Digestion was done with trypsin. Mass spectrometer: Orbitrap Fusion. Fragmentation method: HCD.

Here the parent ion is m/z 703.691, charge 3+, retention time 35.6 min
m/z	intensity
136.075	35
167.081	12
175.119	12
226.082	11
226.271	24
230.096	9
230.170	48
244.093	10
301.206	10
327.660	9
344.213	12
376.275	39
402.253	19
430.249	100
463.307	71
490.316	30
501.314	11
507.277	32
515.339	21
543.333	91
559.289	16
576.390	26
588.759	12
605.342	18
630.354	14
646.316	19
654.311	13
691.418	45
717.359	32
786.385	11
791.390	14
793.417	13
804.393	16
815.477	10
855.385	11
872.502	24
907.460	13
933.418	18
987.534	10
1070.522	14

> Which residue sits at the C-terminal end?
That is lysine (K).

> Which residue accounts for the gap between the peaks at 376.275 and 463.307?
The distance between the peaks is 87.032, which fits the residue mass of serine (S), 87.032.

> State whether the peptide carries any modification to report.
Yes, modified as follows: a TMT 6/10/11-plex tag on the N-terminus and a TMT 6/10/11-plex tag on K15.

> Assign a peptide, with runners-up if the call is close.
[+229.1629]-EAESASENEEIDISK[+229.1629], probability 98%

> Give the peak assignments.
226.082 -> internal EN-H2O, 230.170 -> tag ion, 244.093 -> internal EN, 376.275 -> y1, 402.253 -> a2, 430.249 -> b2, 463.307 -> y2, 559.289 -> b3, 576.390 -> y3, 646.316 -> b4, 691.418 -> y4, 717.359 -> b5, 786.385 -> b6-H2O, 804.393 -> b6

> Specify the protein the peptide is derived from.
Protein furry homolog-like (FRYL, O94915), residues 2881 to 2895.

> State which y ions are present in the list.
y1, y2, y3 and y4.